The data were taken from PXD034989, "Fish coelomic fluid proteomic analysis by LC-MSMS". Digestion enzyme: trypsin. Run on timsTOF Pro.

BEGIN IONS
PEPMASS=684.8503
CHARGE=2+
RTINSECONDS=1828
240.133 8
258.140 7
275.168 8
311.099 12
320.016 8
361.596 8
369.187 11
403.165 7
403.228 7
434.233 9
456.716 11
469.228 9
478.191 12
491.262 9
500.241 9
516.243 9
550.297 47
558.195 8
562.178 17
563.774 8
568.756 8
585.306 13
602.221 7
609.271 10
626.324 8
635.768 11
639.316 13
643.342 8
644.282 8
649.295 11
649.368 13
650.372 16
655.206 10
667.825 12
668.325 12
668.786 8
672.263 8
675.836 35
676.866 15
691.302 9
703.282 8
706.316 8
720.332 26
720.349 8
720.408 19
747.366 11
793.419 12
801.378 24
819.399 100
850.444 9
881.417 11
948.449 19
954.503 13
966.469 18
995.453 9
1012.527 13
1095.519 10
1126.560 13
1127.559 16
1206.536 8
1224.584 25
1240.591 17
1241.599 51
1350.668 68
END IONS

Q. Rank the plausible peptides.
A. KNDGSFAVFQQK
Estimated probability: 99%

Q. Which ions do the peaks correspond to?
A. {"258.140": "y2-NH3", "275.168": "y2", "403.228": "y3", "434.233": "y7^2+", "550.297": "y4", "563.774": "y10^2+", "649.295": "b6", "649.368": "y5", "675.836": "precursor-H2O^2+", "720.332": "b7", "720.408": "y6", "801.378": "b8-H2O", "819.399": "b8", "850.444": "y7-NH3", "948.449": "b9-H2O", "954.503": "y8", "966.469": "b9", "1126.560": "y10", "1127.559": "y10 iso1", "1240.591": "y11"}

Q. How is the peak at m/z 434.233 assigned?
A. The ion y7^2+ gives the peak at m/z 434.233; it corresponds to the last 7 residues (FAVFQQK), charge 2+.